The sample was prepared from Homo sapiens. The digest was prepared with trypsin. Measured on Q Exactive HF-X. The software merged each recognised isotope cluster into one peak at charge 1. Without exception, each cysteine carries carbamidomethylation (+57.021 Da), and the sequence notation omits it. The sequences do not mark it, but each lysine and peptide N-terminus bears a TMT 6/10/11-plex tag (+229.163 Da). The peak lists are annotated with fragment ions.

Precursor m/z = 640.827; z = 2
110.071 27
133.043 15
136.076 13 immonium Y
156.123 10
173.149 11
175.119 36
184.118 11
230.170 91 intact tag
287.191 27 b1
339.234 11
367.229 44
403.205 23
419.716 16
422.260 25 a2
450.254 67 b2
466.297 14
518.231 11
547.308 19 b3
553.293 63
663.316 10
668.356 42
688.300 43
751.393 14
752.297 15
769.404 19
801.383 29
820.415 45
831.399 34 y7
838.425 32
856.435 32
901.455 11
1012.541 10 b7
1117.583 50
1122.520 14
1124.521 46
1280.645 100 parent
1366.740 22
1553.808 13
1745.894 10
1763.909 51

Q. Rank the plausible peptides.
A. GYPPPRDSY
Certainty: good

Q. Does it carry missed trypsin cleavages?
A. 1, C-terminal to R6.

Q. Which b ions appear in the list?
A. b1, b2, b3 and b7.